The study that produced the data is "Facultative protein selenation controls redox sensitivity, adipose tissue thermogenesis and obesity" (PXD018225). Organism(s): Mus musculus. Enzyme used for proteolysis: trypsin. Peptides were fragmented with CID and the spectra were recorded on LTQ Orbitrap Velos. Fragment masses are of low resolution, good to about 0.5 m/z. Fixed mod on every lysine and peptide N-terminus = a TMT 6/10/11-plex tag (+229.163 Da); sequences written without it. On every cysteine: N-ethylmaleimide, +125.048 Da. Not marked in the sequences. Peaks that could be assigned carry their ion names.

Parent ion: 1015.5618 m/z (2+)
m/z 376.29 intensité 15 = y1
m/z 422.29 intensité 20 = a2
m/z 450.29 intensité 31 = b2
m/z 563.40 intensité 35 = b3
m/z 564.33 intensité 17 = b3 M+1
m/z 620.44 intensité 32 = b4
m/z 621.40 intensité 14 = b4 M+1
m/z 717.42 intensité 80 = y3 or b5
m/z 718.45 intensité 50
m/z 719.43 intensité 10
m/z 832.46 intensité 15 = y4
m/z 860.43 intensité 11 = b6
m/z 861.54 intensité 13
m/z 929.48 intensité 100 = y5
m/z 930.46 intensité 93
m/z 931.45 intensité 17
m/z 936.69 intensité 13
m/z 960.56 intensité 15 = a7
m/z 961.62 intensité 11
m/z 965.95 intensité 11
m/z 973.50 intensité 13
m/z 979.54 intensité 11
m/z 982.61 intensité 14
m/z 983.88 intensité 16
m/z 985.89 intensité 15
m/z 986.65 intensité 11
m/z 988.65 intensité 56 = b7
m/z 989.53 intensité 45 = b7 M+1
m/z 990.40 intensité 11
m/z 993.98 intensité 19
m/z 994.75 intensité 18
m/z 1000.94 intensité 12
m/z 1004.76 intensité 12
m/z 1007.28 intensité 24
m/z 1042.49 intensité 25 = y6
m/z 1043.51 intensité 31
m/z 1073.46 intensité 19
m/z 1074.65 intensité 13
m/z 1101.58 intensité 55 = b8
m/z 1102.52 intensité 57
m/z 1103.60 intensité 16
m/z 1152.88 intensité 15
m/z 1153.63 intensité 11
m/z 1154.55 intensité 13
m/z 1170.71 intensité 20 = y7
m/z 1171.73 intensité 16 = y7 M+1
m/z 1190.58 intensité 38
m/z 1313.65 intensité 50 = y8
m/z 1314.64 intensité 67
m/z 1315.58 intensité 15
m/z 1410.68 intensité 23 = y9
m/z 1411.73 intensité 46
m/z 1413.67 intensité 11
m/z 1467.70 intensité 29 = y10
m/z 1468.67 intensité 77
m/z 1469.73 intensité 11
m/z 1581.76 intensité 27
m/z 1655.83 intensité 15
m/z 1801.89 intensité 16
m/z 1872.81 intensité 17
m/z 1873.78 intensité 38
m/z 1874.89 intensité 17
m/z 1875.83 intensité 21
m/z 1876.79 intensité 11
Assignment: GYLGPE(me)QLPDCLK [0.80]
Observed mass: 2029.109 Da